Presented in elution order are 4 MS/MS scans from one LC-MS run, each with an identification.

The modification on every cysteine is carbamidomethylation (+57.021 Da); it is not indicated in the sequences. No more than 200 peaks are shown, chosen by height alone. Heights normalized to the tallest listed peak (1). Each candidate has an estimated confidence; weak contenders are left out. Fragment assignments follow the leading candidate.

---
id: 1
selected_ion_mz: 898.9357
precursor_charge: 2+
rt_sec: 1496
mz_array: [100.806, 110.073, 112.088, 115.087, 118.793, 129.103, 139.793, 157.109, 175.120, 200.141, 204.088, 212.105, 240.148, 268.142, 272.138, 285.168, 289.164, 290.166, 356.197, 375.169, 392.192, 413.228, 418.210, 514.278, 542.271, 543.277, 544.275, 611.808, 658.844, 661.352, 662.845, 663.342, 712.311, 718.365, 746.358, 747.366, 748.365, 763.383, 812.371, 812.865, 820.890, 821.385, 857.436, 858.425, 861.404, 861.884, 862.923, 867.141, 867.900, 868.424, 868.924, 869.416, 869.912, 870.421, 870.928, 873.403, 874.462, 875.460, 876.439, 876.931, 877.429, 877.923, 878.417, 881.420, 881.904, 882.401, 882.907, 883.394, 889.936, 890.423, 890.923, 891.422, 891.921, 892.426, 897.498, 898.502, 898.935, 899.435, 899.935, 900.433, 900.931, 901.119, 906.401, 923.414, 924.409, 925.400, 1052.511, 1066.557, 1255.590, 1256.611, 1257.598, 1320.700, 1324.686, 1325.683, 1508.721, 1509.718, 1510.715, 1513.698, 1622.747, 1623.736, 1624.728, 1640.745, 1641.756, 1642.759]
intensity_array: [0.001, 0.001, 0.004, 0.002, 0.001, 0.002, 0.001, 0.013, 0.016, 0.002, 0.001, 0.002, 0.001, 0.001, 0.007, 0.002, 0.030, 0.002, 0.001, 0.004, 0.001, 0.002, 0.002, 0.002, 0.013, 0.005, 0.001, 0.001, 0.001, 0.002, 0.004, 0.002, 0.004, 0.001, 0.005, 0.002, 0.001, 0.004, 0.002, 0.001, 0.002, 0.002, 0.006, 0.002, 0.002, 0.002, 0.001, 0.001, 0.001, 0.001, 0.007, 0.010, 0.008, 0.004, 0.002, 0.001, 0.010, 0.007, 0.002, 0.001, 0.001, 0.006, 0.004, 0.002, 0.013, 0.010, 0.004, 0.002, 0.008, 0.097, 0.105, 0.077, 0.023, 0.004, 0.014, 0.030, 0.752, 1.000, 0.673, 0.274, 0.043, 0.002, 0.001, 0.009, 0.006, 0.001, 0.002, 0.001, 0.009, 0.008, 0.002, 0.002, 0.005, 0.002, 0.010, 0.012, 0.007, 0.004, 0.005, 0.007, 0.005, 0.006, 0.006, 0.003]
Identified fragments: 175.120 [y1], 289.164 [y2], 418.210 [y3], 712.311 [y5], 923.414 [y7], 1255.590 [y10], 1640.745 [y13], 820.890 [y13²⁺], 285.168 [b2], 413.228 [b3], 542.271 [b4], 746.358 [b6], 874.462 [b7], 1508.721 [b12], 1622.747 [b13], 157.109 [y1-H2O], 272.138 [y2-NH3], 1623.736 [y13-NH3], 812.371 [y13-NH3²⁺], 268.142 [b2-NH3], 857.436 [b7-NH3], 514.278 [a4], 718.365 [a6], 889.936 [precursor-H2O²⁺], 890.423 [precursor-NH3²⁺], 898.935 [precursor²⁺], 212.105 [int PN], 375.169 [int PNY], 112.088 [immonium R-NH3], 290.166 [y2 iso1], 543.277 [b4 iso1], 544.275 [b4 iso2], 747.366 [b6 iso1], 748.365 [b6 iso2], 821.385 [y13²⁺ iso1], 875.460 [b7 iso1], 890.923 [precursor-NH3²⁺ iso1], 891.422 [precursor-NH3²⁺ iso2], 891.921 [precursor-NH3²⁺ iso3], 899.435 [precursor²⁺ iso1], 899.935 [precursor²⁺ iso2], 900.433 [precursor²⁺ iso3], 1509.718 [b12 iso1], 1510.715 [b12 iso2], 1624.728 [y13-NH3 iso1], 1641.756 [y13 iso1], 1642.759 [y13 iso2]
Likeliest peptide: RQQEGFKPNYMENR
Probability: 0.99

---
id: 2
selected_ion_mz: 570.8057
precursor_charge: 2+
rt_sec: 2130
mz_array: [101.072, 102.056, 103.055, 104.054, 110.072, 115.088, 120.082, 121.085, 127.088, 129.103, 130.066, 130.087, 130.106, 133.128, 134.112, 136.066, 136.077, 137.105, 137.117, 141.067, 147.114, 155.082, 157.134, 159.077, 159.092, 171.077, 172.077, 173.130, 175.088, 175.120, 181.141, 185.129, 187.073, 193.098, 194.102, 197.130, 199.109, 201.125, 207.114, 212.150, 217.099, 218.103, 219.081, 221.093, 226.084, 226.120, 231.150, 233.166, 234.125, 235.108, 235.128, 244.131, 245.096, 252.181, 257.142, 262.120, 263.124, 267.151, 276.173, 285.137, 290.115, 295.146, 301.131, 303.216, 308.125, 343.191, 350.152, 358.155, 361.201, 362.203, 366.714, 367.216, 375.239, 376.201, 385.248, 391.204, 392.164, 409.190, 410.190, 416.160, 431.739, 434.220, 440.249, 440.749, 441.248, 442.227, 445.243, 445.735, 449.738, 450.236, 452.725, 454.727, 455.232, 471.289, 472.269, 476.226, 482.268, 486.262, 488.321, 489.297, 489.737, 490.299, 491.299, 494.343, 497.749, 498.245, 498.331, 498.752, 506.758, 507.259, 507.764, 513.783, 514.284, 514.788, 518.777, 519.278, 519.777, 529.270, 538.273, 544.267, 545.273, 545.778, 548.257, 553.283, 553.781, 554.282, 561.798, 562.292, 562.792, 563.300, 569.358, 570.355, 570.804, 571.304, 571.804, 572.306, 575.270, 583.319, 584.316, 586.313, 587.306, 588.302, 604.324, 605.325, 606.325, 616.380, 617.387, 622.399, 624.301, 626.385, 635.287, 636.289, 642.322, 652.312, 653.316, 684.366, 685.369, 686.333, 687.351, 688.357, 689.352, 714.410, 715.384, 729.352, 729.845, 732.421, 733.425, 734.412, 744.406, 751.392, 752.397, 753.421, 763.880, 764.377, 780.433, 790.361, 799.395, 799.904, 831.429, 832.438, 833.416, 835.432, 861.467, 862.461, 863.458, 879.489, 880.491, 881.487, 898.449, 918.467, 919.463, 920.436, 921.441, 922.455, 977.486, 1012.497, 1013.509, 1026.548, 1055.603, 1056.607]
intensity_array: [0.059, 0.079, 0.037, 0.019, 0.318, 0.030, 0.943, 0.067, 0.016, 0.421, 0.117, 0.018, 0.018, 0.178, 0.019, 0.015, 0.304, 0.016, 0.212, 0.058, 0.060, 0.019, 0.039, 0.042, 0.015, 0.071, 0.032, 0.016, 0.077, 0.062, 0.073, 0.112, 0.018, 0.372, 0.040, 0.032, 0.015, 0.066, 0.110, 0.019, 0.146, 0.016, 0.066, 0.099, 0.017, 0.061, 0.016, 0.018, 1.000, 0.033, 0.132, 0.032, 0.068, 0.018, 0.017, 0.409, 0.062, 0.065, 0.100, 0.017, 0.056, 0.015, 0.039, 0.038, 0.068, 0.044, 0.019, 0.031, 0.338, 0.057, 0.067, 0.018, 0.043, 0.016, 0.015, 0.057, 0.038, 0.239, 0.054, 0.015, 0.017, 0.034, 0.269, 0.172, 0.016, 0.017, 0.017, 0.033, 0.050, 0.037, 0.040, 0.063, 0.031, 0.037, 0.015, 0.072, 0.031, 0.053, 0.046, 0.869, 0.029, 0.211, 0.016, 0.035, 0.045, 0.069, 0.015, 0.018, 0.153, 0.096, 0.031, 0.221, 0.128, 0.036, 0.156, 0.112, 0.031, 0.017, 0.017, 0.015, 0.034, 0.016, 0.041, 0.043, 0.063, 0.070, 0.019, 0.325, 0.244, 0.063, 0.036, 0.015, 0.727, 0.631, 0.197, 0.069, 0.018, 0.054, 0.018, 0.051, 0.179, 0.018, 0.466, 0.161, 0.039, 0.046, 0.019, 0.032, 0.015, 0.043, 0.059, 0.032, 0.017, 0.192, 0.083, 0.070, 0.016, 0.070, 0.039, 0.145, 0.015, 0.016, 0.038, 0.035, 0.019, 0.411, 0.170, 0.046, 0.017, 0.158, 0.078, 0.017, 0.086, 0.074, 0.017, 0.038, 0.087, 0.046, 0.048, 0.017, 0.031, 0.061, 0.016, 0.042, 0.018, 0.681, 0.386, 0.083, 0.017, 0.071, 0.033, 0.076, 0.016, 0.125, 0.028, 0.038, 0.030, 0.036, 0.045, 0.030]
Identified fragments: 147.114 [y1], 303.216 [y2], 489.297 [y3], 604.324 [y4], 732.421 [y5], 366.714 [y5²⁺], 879.489 [y6], 440.249 [y6²⁺], 513.783 [y7²⁺], 262.120 [b2], 409.190 [b3], 652.312 [b5], 497.749 [b7²⁺], 129.103 [y1-H2O], 130.087 [y1-NH3], 471.289 [y3-H2O], 472.269 [y3-NH3], 586.313 [y4-H2O], 714.410 [y5-H2O], 862.461 [y6-NH3], 431.739 [y6-NH3²⁺], 245.096 [b2-NH3], 392.164 [b3-NH3], 635.287 [b5-NH3], 234.125 [a2], 561.798 [precursor-H2O²⁺], 562.292 [precursor-NH3²⁺], 570.804 [precursor²⁺], 244.131 [int KD], 267.151 [int FF-CO], 276.173 [int FK], 295.146 [int FF], 343.191 [int WR], 538.273 [int FFKD], 120.082 [immonium F], 159.092 [immonium W], 121.085 [immonium F iso1], 130.106 [y1-H2O iso1], 235.128 [a2 iso1], 263.124 [b2 iso1], 367.216 [y5²⁺ iso1], 410.190 [b3 iso1], 440.749 [y6²⁺ iso1], 441.248 [y6²⁺ iso2], 490.299 [y3 iso1], 491.299 [y3 iso2], 514.284 [y7²⁺ iso1], 514.788 [y7²⁺ iso2], 562.792 [precursor-NH3²⁺ iso1], 571.304 [precursor²⁺ iso1], 571.804 [precursor²⁺ iso2], 572.306 [precursor²⁺ iso3], 605.325 [y4 iso1], 606.325 [y4 iso2], 636.289 [b5-NH3 iso1], 653.316 [b5 iso1], 733.425 [y5 iso1], 863.458 [y6-NH3 iso1], 880.491 [y6 iso1], 881.487 [y6 iso2]
Likeliest peptide: NFFKDWRK
Probability: 0.99

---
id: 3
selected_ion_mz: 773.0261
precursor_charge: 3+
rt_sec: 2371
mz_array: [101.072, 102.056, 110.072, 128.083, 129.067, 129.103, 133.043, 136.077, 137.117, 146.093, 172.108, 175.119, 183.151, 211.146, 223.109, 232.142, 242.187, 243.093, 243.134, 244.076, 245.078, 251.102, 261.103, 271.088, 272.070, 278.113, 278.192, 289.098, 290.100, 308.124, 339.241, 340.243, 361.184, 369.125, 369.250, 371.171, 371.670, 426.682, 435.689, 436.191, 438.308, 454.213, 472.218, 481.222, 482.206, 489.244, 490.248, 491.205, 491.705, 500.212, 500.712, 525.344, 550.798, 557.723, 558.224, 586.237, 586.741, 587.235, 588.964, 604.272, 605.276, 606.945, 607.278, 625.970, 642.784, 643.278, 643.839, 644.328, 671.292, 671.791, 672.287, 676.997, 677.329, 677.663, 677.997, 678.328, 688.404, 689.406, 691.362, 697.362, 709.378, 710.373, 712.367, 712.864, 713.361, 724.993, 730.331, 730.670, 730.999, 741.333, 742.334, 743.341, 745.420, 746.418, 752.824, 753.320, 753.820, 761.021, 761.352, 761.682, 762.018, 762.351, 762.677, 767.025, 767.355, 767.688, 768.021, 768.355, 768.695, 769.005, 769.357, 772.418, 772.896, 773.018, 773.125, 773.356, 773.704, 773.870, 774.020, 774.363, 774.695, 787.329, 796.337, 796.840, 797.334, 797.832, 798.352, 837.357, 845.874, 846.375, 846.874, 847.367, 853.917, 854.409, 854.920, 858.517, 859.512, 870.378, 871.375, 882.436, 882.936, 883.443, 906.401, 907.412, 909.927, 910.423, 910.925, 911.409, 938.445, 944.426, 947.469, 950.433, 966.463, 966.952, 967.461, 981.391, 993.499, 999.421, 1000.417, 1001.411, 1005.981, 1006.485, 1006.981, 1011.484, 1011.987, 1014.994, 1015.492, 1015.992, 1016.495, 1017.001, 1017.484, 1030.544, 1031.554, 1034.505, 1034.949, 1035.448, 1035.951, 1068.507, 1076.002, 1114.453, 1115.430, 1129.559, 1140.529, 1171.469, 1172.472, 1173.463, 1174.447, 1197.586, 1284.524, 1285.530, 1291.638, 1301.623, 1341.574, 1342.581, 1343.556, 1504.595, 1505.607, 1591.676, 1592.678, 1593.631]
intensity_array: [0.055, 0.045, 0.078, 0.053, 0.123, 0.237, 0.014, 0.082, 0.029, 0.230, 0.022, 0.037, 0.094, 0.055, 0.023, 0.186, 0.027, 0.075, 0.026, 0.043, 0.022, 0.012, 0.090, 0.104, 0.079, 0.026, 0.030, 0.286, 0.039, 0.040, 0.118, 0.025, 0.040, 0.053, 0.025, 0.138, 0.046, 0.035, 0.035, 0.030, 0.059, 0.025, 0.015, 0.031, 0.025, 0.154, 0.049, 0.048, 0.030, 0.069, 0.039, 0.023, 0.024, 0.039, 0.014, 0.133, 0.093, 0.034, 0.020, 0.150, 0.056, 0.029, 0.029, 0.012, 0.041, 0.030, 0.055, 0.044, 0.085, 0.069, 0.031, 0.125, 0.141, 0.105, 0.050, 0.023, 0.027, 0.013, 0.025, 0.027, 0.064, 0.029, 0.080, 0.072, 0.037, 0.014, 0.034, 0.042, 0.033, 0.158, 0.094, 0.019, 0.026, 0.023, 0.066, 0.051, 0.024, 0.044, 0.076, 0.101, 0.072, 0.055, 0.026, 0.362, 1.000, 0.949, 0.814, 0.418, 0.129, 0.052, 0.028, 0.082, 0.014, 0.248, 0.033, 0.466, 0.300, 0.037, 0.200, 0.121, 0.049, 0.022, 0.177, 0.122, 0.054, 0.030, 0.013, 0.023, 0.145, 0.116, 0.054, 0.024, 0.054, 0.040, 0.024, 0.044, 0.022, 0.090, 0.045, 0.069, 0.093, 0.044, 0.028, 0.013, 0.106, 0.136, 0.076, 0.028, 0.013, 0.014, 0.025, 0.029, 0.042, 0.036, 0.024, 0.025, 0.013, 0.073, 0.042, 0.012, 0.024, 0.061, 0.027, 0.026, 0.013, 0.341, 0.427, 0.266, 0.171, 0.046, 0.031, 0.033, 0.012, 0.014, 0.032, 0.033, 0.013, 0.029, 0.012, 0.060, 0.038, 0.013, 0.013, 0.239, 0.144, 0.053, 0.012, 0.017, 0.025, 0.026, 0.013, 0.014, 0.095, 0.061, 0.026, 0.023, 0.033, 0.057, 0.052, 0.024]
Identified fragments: 175.119 [y1], 232.142 [y2], 361.184 [y3], 489.244 [y4], 604.272 [y5], 741.333 [y6], 371.171 [y6²⁺], 870.378 [y7], 435.689 [y7²⁺], 999.421 [y8], 500.212 [y8²⁺], 1114.453 [y9], 557.723 [y9²⁺], 1171.469 [y10], 586.237 [y10²⁺], 642.784 [y11²⁺], 1341.574 [y12], 671.292 [y12²⁺], 752.824 [y13²⁺], 1591.676 [y14], 796.337 [y14²⁺], 845.874 [y15²⁺], 909.927 [y16²⁺], 966.463 [y17²⁺], 1014.994 [y18²⁺], 676.997 [y18³⁺], 289.098 [b2], 472.218 [y4-NH3], 426.682 [y7-H2O²⁺], 491.205 [y8-H2O²⁺], 787.329 [y14-H2O²⁺], 837.357 [y15-NH3²⁺], 1005.981 [y18-H2O²⁺], 1006.485 [y18-NH3²⁺], 271.088 [b2-H2O], 272.070 [b2-NH3], 369.125 [b3-NH3], 481.222 [b4-H2O], 482.206 [b4-NH3], 709.378 [b6-NH3], 1301.623 [b12-NH3], 906.401 [b16-NH3²⁺], 1034.949 [b18-NH3²⁺], 101.072 [a1], 261.103 [a2], 767.025 [precursor-H2O³⁺], 767.355 [precursor-NH3³⁺], 183.151 [int PL-CO], 211.146 [int PL], 223.109 [int SY-CO], 242.187 [int LK], 245.078 [int DE], 251.102 [int SY], 308.124 [int SYG], 339.241 [int PLK], 438.308 [int PLKV], 525.344 [int PLKVS], 688.404 [int PLKVSY], 102.056 [immonium E], 110.072 [immonium H], 133.043 [immonium C(cam)], 136.077 [immonium Y], 290.100 [b2 iso1], 340.243 [int PLK iso1], 371.670 [y6²⁺ iso1], 436.191 [y7²⁺ iso1], 490.248 [y4 iso1], 491.705 [y8-H2O²⁺ iso1], 500.712 [y8²⁺ iso1], 558.224 [y9²⁺ iso1], 586.741 [y10²⁺ iso1], 605.276 [y5 iso1], 671.791 [y12²⁺ iso1], 672.287 [y12²⁺ iso2], 677.329 [y18³⁺ iso1], 677.663 [y18³⁺ iso2], 677.997 [y18³⁺ iso3], 689.406 [int PLKVSY iso1], 742.334 [y6 iso1], 743.341 [y6 iso2], 753.320 [y13²⁺ iso1], 753.820 [y13²⁺ iso2], 767.688 [precursor-NH3³⁺ iso1], 768.021 [precursor-NH3³⁺ iso2], 768.355 [precursor-NH3³⁺ iso3], 796.840 [y14²⁺ iso1], 797.334 [y14²⁺ iso2], 797.832 [y14²⁺ iso3], 846.375 [y15²⁺ iso1], 846.874 [y15²⁺ iso2], 871.375 [y7 iso1], 910.423 [y16²⁺ iso1], 910.925 [y16²⁺ iso2], 1000.417 [y8 iso1], 1001.411 [y8 iso2], 1006.981 [y18-NH3²⁺ iso1], 1015.492 [y18²⁺ iso1], 1015.992 [y18²⁺ iso2], 1016.495 [y18²⁺ iso3], 1035.448 [b18-NH3²⁺ iso1], 1035.951 [b18-NH3²⁺ iso2], 1172.472 [y10 iso1], 1342.581 [y12 iso1], 1592.678 [y14 iso1]
Likeliest peptide: QCPLKVSYGIGDEEHDQEGR
Probability: 0.99

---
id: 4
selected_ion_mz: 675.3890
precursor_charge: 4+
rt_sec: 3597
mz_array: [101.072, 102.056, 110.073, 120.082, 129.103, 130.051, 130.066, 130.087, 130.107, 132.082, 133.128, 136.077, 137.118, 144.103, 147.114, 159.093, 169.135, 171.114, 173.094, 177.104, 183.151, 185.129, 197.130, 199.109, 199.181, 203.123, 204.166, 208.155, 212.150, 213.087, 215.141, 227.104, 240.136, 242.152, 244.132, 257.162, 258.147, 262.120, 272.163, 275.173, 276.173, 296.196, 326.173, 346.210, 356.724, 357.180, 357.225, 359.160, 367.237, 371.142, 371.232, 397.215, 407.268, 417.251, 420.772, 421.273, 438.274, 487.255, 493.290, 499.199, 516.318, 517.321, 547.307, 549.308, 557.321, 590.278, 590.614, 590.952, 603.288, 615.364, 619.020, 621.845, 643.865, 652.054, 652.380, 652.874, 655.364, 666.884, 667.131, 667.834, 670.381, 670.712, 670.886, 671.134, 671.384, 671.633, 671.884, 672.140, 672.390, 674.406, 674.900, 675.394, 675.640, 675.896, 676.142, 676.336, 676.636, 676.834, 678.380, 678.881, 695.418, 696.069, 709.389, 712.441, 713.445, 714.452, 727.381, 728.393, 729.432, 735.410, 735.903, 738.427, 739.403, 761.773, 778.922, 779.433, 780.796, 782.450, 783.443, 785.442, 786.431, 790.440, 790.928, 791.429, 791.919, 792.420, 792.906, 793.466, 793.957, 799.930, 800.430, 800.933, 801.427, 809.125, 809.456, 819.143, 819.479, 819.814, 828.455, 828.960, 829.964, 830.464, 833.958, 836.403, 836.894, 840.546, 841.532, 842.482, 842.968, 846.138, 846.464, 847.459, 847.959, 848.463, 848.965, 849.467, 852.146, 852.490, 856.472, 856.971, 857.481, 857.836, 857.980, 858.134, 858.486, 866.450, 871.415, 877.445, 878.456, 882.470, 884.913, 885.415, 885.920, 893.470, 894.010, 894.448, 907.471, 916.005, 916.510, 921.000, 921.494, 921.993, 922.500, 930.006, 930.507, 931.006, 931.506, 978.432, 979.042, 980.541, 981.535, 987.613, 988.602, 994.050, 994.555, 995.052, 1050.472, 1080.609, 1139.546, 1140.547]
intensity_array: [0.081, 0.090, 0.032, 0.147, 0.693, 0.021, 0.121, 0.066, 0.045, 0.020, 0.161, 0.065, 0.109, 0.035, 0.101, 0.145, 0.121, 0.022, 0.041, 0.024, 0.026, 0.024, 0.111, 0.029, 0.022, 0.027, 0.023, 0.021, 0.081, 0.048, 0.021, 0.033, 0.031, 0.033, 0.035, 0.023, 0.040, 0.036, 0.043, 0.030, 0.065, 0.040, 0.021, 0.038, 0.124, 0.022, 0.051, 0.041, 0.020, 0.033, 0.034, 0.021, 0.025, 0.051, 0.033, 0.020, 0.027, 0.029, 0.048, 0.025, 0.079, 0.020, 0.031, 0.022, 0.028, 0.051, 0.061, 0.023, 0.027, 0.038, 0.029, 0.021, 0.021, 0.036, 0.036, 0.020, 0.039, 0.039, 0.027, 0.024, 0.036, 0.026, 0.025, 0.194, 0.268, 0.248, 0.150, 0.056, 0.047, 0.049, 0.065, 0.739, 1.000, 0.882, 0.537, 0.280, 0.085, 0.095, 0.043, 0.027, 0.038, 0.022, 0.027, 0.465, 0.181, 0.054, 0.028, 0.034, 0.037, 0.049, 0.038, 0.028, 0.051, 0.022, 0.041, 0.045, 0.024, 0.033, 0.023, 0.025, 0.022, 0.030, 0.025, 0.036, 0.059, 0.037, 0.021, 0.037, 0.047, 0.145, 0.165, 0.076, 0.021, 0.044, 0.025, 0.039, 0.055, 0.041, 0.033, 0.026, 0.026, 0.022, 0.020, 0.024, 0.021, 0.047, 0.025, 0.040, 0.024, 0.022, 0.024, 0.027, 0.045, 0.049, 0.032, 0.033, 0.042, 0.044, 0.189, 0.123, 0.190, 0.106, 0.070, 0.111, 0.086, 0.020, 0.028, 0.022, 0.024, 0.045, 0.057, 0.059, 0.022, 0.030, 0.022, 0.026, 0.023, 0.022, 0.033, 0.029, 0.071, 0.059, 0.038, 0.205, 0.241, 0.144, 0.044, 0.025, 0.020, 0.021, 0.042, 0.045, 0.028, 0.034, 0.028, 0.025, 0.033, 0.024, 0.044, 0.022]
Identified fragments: 147.114 [y1], 275.173 [y2], 346.210 [y3], 417.251 [y4], 516.318 [y5], 712.441 [y7], 356.724 [y7²⁺], 840.546 [y8], 420.772 [y8²⁺], 987.613 [y9], 615.364 [y11²⁺], 793.466 [y14²⁺], 857.481 [y15²⁺], 780.796 [y20³⁺], 819.143 [y21³⁺], 244.132 [b2], 359.160 [b3], 487.255 [b4], 493.290 [b8²⁺], 557.321 [b9²⁺], 621.845 [b10²⁺], 678.380 [b11²⁺], 735.410 [b12²⁺], 799.930 [b13²⁺], 856.472 [b14²⁺], 930.006 [b15²⁺], 994.050 [b16²⁺], 129.103 [y1-H2O], 130.087 [y1-NH3], 257.162 [y2-H2O], 258.147 [y2-NH3], 695.418 [y7-NH3], 227.104 [b2-NH3], 790.928 [b13-H2O²⁺], 791.429 [b13-NH3²⁺], 847.459 [b14-H2O²⁺], 847.959 [b14-NH3²⁺], 921.000 [b15-H2O²⁺], 921.494 [b15-NH3²⁺], 671.134 [precursor-NH3⁴⁺], 675.394 [precursor⁴⁺], 242.152 [int VAA], 357.180 [int ELN], 367.237 [int PVVA], 371.232 [int KEL], 438.274 [int PVVAA], 101.072 [immonium Q], 102.056 [immonium E], 120.082 [immonium F], 357.225 [y7²⁺ iso1], 421.273 [y8²⁺ iso1], 517.321 [y5 iso1], 671.384 [precursor-NH3⁴⁺ iso1], 671.633 [precursor-NH3⁴⁺ iso2], 671.884 [precursor-NH3⁴⁺ iso3], 675.640 [precursor⁴⁺ iso1], 675.896 [precursor⁴⁺ iso2], 676.142 [precursor⁴⁺ iso3], 678.881 [b11²⁺ iso1], 713.445 [y7 iso1], 714.452 [y7 iso2], 800.430 [b13²⁺ iso1], 800.933 [b13²⁺ iso2], 819.479 [y21³⁺ iso1], 819.814 [y21³⁺ iso2], 848.463 [b14-NH3²⁺ iso1], 848.965 [b14-NH3²⁺ iso2], 849.467 [b14-NH3²⁺ iso3], 856.971 [b14²⁺ iso1], 857.980 [y15²⁺ iso1], 858.486 [y15²⁺ iso2], 921.993 [b15-NH3²⁺ iso1], 922.500 [b15-NH3²⁺ iso2], 930.507 [b15²⁺ iso1], 931.006 [b15²⁺ iso2], 931.506 [b15²⁺ iso3], 994.555 [b16²⁺ iso1], 995.052 [b16²⁺ iso2]
Likeliest peptide: KDDKKKELQELNELFKPVVAAQK
Probability: 0.99

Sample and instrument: Sample: Homo sapiens. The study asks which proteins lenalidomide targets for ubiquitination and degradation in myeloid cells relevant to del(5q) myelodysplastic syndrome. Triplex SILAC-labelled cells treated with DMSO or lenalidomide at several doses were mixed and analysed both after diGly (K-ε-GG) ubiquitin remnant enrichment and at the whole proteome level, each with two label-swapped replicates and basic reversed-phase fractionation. The sample: extract: whole proteome; method: triplex SILAC (light/medium/heavy), basic reversed-phase fractionation, Q Exactive; silac mix: light DMSO, medium lenalidomide 1 uM, heavy lenalidomide 10 uM; fraction: 18. Enzymatic digestion was performed using trypsin. The peptide ions were fragmented by HCD.